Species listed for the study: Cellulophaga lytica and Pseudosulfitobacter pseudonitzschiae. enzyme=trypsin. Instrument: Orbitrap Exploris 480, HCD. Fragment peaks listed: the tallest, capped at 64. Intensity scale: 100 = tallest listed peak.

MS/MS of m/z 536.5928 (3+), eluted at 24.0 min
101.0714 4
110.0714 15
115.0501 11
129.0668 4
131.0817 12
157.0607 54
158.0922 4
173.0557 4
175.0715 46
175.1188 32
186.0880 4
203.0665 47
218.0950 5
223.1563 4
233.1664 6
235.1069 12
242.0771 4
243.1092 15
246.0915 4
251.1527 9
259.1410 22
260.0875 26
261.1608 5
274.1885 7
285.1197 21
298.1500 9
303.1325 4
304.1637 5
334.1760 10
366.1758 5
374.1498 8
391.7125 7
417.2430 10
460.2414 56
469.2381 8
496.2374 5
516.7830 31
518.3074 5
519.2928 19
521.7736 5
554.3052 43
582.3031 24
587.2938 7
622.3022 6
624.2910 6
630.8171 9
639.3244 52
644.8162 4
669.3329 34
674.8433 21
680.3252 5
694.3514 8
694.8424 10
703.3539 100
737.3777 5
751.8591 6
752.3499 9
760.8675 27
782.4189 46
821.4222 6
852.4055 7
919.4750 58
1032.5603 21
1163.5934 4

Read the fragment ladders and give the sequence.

Neutral mass 1606.757 Da (precursor m/z 536.5928, 3+).

The y ions, taken from the C-terminus, build up from water plus a proton (19.018):
y1 175.1188: +156.1010 = R
y2 304.1637: +129.0449 = E
y3 417.2430: +113.0793 = L/I
y4 554.3052: +137.0622 = H
y5 669.3329: +115.0277 = D
y6 782.4189: +113.0860 = L/I
y7 919.4750: +137.0561 = H
y8 1032.5603: +113.0853 = L/I
y9 1163.5934: +131.0331 = M
Taking the last y ion from MH+ leaves 444.17 = a gap that this step does not resolve

Stepping through the b ions from the N-terminus, beginning from a proton (1.007):
b2 203.0665: +202.0592 = a gap (could be A + M, or C + V, or D + S, in either order)
b3 260.0875: +57.0210 = G

b 260.0875 plus y 1163.5934 differs from the neutral mass plus two protons by 185.09 = a gap (could be A + N, or G + Q, in either order)

Sequence with mass gaps: {202.0592}G{185.09}MLHLDHLER. Leu and Ile weigh the same, so both are written L.

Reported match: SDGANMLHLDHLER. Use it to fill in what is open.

- SD: calculated 202.059, observed 202.0592
- AN: calculated 185.080, observed 185.09
Total: 1606.752 Da calculated, 1606.757 Da from the precursor.

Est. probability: 0.99
Explained peaks: 101.0714 [int GA-CO], 110.0714 [immonium H], 129.0668 [int GA], 158.0922 [y1-NH3], 173.0557 [int DG], 175.0715 [a2], 175.1188 [y1], 186.0880 [int AN], 203.0665 [b2], 218.0950 [int NM-CO], 223.1563 [int LH-CO], 242.0771 [b3-H2O], 243.1092 [int GAN], 246.0915 [int NM], 251.1527 [int LH], 260.0875 [b3], 304.1637 [y2], 366.1758 [int HLD], 374.1498 [int GANM], 391.7125 [y6(2+)], 417.2430 [y3], 460.2414 [y7(2+)], 469.2381 [y12(3+)], 496.2374 [int NMLH], 516.7830 [y8(2+)], 554.3052 [y4], 582.3031 [y9(2+)], 630.8171 [y10-NH3(2+)], 639.3244 [y10(2+)], 669.3329 [y5], 674.8433 [y11(2+)], 694.3514 [y12-H2O(2+)], 694.8424 [y12-NH3(2+)], 703.3539 [y12(2+)], 751.8591 [y13-H2O(2+)], 752.3499 [y13-NH3(2+)], 760.8675 [y13(2+)], 782.4189 [y6], 919.4750 [y7], 1032.5603 [y8], 1163.5934 [y9]